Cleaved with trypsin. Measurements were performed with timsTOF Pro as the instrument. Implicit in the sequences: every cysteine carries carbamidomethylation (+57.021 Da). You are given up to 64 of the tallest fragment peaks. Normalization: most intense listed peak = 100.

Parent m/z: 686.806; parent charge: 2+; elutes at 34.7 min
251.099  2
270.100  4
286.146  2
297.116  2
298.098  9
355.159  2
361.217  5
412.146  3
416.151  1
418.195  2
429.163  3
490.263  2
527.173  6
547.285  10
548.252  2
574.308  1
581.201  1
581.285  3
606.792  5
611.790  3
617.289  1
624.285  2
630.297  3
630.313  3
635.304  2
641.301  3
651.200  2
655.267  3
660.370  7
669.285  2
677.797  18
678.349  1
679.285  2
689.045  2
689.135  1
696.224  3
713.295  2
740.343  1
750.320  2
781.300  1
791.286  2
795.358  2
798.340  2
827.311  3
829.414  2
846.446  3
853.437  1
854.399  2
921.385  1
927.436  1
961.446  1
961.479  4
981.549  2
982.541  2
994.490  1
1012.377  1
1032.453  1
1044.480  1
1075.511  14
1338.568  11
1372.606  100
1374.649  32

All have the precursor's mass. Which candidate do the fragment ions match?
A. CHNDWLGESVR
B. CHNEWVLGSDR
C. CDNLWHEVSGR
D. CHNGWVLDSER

Answer: A
Series b and y, matched ions: 11 for A, 6 for B, 2 for C and 5 for D.

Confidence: secure, 99%
Fragment ions: a2 at 270.100 | b2 at 298.098 | y3 at 361.217 | b3 at 412.146 | y4 at 490.263 | b4 at 527.173 | y5 at 547.285 | y10 2+ at 606.792 | y6 at 660.370 | parent-H2O 2+ at 677.797 | b5-NH3 at 696.224 | y7-NH3 at 829.414 | y7 at 846.446 | y8 at 961.479 | y9 at 1075.511 | parent at 1372.606